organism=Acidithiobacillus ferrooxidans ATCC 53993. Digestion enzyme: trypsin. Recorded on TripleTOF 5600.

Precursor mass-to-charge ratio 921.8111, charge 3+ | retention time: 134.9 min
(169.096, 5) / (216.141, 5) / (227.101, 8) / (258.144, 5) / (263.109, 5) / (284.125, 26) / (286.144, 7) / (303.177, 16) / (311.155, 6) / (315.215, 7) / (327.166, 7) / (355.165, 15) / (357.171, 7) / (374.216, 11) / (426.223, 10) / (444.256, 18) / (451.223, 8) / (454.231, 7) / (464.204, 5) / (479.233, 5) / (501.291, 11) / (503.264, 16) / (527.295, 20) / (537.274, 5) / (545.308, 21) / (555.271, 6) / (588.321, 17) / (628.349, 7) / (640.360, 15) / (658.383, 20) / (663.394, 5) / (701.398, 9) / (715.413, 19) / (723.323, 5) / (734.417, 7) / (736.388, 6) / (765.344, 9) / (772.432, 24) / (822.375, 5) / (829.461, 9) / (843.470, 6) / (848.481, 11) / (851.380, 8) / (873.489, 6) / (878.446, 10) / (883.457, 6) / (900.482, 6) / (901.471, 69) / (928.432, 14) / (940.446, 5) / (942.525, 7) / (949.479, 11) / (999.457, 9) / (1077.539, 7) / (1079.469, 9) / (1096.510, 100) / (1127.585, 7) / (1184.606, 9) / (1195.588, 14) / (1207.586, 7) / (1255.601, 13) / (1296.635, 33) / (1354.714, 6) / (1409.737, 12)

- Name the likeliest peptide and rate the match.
  (itraq4)-AVETLGGEPEGAVITVPAYFDEAQR (confidence 99%)

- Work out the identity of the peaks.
  169.096 is int(PA), 284.125 is int(GEP), 303.177 is y2, 315.215 is b2, 355.165 is int(PEGA), 374.216 is y3, 444.256 is b3, 454.231 is int(PEGAV), 479.233 is int(PAYF), 503.264 is y4, 527.295 is b4-H2O, 545.308 is b4, 658.383 is b5, 715.413 is b6, 765.344 is y6, 772.432 is b7, 873.489 is a8, 883.457 is y16 2+, 901.471 is b8, 928.432 is y7, 999.457 is y8, 1079.469 is y9-NH3, 1096.510 is y9, 1127.585 is b10, 1184.606 is b11, 1195.588 is y10, 1296.635 is y11, 1354.714 is b13

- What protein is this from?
  Chaperone protein HscA homolog (hscA, B5ENY5), residues 141 to 165.

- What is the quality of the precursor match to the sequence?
  The error is +8.3 ppm relative to the theoretical m/z of 921.8034.

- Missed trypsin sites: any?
  No missed sites.

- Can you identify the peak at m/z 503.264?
  m/z 503.264 corresponds to y4, i.e. the last 4 residues (EAQR), charge 1+.